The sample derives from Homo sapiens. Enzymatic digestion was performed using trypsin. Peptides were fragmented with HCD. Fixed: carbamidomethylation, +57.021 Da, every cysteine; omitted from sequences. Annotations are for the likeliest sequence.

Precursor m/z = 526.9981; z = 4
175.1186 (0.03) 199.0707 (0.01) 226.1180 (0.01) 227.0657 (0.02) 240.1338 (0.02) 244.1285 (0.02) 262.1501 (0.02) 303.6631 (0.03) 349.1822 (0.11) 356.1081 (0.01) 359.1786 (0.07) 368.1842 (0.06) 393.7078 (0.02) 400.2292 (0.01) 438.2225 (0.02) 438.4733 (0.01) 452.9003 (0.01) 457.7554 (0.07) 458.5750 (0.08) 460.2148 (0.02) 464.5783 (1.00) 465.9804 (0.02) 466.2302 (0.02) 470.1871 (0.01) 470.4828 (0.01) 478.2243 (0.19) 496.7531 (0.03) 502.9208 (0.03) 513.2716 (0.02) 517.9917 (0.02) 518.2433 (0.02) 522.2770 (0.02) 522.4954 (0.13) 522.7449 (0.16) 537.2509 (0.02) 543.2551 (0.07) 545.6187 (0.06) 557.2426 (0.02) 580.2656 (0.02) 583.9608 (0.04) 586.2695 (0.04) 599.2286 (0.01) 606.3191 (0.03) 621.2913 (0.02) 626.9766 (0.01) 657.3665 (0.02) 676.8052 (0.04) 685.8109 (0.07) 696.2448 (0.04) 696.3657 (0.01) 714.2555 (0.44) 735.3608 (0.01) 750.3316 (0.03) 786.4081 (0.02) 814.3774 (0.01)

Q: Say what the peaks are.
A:
mz,ion
175.1186,y1
199.0707,a2
227.0657,b2
244.1285,int(DK)
262.1501,y2
303.6631,y5^2
349.1822,y3
356.1081,b3
359.1786,y6-18^2
368.1842,y6^2
400.2292,int(DKR)
438.2225,y14^4
438.4733,y14^4+i
460.2148,y4-18
464.5783,y11^3
470.4828,y15^4
478.2243,y4
496.7531,y8^2
502.9208,y12^3
522.4954,precursor-18^4
522.7449,precursor-17^4
543.2551,b13^3
545.6187,y13^3
557.2426,b9^2
583.9608,y14^3
586.2695,b14^3
599.2286,b5
606.3191,y5
621.2913,b10^2
626.9766,y15^3
676.8052,b11-18^2
685.8109,b11^2
696.2448,b6-18
696.3657,y11^2
714.2555,b6
735.3608,y6
750.3316,b12^2
814.3774,b13^2

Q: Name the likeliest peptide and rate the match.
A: (-17.03)-QDEDKDKRDKEEKESSR
Estimated probability: 99%